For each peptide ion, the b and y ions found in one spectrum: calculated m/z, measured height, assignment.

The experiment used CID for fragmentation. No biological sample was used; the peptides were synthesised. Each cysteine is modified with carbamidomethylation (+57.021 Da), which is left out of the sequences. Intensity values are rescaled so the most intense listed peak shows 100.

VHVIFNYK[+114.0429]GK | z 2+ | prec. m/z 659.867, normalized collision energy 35
204.134	2 "y2"
237.135	58 "b2"
336.203	72 "b3"
446.272	6 "y3"
449.287	17 "b4"
558.303	1 "b8(2+)"
596.355	16 "b5"
609.336	11 "y4"
610.333	48 "y9(2+)"
710.398	5 "b6"
723.378	21 "y5"
870.447	58 "y6"
873.462	4 "b7"
983.531	86 "y7"
1082.599	100 "y8"
1115.600	10 "b8"
1172.621	3 "b9"

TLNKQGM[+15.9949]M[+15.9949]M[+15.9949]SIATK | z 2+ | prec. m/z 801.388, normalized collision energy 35
319.198	25 "y3"
585.336	50 "b5"
637.301	50 "y11(2+)"
694.323	100 "y12(2+)"
728.336	75 "b13(2+)"
1017.441	100 "y9"
1145.500	50 "y10"
1283.579	25 "b11"
1354.616	25 "b12"

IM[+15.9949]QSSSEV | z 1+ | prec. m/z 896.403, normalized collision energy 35
261.127	3 "b2"
389.185	20 "b3"
476.217	19 "b4"
508.225	1 "y5"
563.249	15 "b5"
636.284	46 "y6"
650.281	15 "b6"
779.324	100 "b7"
783.319	5 "y7"

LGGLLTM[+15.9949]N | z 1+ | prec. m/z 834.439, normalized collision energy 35
280.096	11 "y2"
341.218	13 "b4"
381.144	100 "y3"
454.302	30 "b5"
494.228	45 "y4"
555.350	41 "b6"
607.312	14 "y5"
664.333	35 "y6"
702.385	76 "b7"
721.355	11 "y7"

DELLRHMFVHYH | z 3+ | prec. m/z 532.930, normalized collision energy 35
156.077	17 "y1"
228.603	3 "y3(2+)"
245.077	22 "b2"
278.137	1 "y4(2+)"
314.177	2 "b5(2+)"
319.140	20 "y2"
351.672	4 "y5(2+)"
358.161	11 "b3"
382.706	15 "b6(2+)"
417.192	30 "y6(2+)"
448.226	34 "b7(2+)"
456.199	29 "y3"
471.245	35 "b4"
485.721	13 "y7(2+)"
521.761	45 "b8(2+)"
555.267	24 "y4"
563.772	25 "y8(2+)"
571.295	18 "b9(2+)"
620.314	57 "y9(2+)"
627.346	18 "b5"
639.824	100 "b10(2+)"
676.856	100 "y10(2+)"
702.336	37 "y5"
721.356	84 "b11(2+)"
741.377	6 "y11(2+)"
764.405	35 "b6"
833.376	9 "y6"
895.445	5 "b7"
970.435	2 "y7"
1042.514	4 "b8"
1141.582	9 "b9"

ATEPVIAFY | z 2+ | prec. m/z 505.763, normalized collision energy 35
182.081	9 "y1"
329.150	4 "y2"
399.187	1 "b4"
400.187	42 "y3"
498.256	6 "b5"
513.271	4 "y4"
611.340	100 "b6"
612.339	26 "y5"
682.377	5 "b7"
709.392	1 "y6"
829.445	19 "b8"

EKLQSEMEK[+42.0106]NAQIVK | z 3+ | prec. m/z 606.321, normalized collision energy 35
246.181	15 "y2"
279.684	1 "y5(2+)"
336.706	3 "y6(2+)"
359.265	12 "y3"
371.229	2 "b3"
421.758	10 "y7(2+)"
486.280	9 "y8(2+)"
487.324	20 "y4"
488.226	6 "b8(2+)"
499.287	9 "b4"
551.800	21 "y9(2+)"
558.361	17 "y5"
573.279	30 "b9(2+)"
586.320	4 "b5"
616.321	1 "y10(2+)"
630.300	7 "b10(2+)"
659.837	18 "y11(2+)"
665.819	46 "b11(2+)"
672.404	42 "y6"
715.362	11 "b6"
723.867	2 "y12(2+)"
729.848	18 "b12(2+)"
780.409	11 "y13(2+)"
786.390	37 "b13(2+)"
835.925	100 "b14(2+)"
842.509	13 "y7"
844.456	2 "y14(2+)"
846.403	6 "b7"
971.552	4 "y8"
975.445	5 "b8"

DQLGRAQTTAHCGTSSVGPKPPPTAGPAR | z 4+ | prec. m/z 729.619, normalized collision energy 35
244.093	3 "b2"
321.172	2 "b6(2+)"
335.188	7 "y7(2+)"
343.209	3 "y3"
357.177	6 "b3"
382.552	2 "y12(3+)"
383.714	13 "y8(2+)"
385.201	3 "b7(2+)"
393.867	2 "b11(3+)"
400.230	4 "y4"
414.198	2 "b4"
415.575	1 "y13(3+)"
432.240	50 "y9(2+)"
435.725	1 "b8(2+)"
466.218	3 "b13(3+)"
471.267	8 "y5"
473.597	1 "y15(3+)"
486.249	2 "b9(2+)"
496.288	2 "y10(2+)"
499.900	2 "b14(3+)"
521.767	3 "b10(2+)"
526.286	8 "y17(3+)"
528.911	2 "b15(3+)"
544.814	6 "y11(2+)"
557.922	9 "b16(3+)"
570.299	3 "b5"
572.315	6 "y6"
573.325	13 "y12(2+)"
579.630	3 "y18(3+)"
590.297	19 "b11(2+)"
590.944	8 "b17(3+)"
609.952	4 "b18(3+)"
622.859	12 "y13(2+)"
625.316	34 "y19(3+)"
641.337	7 "b6"
642.302	4 "b19(3+)"
648.995	14 "y20(3+)"
666.375	16 "y14(2+)"
669.368	36 "y7"
670.312	31 "b12(2+)"
682.678	11 "y21(3+)"
685.001	18 "b20(3+)"
698.823	20 "b13(2+)"
716.360	14 "y22(3+)"
717.352	19 "b21(3+)"
749.347	11 "b14(2+)"
759.046	2 "y23(3+)"
760.415	4 "y16(2+)"
766.421	33 "y8"
769.395	7 "b7"
782.054	4 "b23(3+)"
782.725	7 "y24(3+)"
788.926	50 "y17(2+)"
792.863	8 "b15(2+)"
815.736	6 "b24(3+)"
836.379	11 "b16(2+)"
839.415	7 "b25(3+)"
853.766	14 "y26(3+)"
858.422	11 "b26(3+)"
863.473	100 "y9"
868.941	71 "y18(2+)"
870.443	28 "b8"
885.913	23 "b17(2+)"
890.773	2 "b27(3+)"
891.461	24 "y27(3+)"
914.424	54 "b18(2+)"
934.147	2 "y28(3+)"
937.471	32 "y19(2+)"
962.950	6 "b19(2+)"
971.490	11 "b9"
972.989	7 "y20(2+)"
991.568	3 "y10"
1023.513	2 "y21(2+)"
1026.998	48 "b20(2+)"
1042.528	26 "b10"
1074.037	2 "y22(2+)"
1088.621	3 "y11"
1145.643	3 "y12"
1179.587	8 "b11"
1770.819	2 "b17"

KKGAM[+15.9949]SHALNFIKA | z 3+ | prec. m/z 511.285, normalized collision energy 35
218.150	10 "y2"
257.197	1 "b2"
331.234	2 "y3"
378.695	4 "b7(2+)"
414.213	5 "b8(2+)"
457.266	8 "y8(2+)"
470.755	5 "b9(2+)"
478.302	3 "y4"
500.782	7 "y9(2+)"
527.777	6 "b10(2+)"
592.345	14 "y5"
601.311	21 "b11(2+)"
609.819	2 "y11(2+)"
638.329	33 "y12(2+)"
657.853	100 "b12(2+)"
702.377	81 "y13(2+)"
705.429	7 "y6"
721.900	7 "b13(2+)"
776.466	8 "y7"